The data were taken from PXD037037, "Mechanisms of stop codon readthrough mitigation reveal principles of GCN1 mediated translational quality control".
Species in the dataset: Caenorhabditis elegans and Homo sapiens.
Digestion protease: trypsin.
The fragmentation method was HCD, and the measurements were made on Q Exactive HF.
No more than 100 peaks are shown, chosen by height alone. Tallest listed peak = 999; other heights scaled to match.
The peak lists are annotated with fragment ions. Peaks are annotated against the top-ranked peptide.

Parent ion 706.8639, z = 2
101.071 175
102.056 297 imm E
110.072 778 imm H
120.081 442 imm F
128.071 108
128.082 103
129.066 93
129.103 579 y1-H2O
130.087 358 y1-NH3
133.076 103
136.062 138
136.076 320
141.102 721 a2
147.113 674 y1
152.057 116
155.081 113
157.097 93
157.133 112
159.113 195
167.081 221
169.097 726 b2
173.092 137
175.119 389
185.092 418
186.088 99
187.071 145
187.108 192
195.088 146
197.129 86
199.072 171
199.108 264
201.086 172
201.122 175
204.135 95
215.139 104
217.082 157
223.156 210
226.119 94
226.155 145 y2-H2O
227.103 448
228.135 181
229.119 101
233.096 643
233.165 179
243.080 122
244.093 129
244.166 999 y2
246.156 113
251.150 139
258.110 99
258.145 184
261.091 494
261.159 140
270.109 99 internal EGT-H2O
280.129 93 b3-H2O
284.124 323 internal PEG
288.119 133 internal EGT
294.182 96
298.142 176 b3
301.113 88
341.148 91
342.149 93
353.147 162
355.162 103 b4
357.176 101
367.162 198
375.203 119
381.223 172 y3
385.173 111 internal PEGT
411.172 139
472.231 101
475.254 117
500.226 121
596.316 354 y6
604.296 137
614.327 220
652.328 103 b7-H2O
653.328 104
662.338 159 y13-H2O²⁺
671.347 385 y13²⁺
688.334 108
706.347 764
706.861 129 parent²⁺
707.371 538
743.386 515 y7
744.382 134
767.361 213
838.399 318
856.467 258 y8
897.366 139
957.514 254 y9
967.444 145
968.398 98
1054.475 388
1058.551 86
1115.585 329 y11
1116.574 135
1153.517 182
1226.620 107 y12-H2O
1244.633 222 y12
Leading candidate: APEGTTLFGASHPK (99%)
PTMs: none; Calculated monoisotopic mass: 1411.7096 Da; Precursor mass error: +2.6 ppm; Explained intensity: 43%; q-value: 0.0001; Protein: Elongation factor Ts, mitochondrial (tsfm-1, Q20819); Precursor neutral mass: 1411.713 Da; Order not shown by the fragments: G9-S11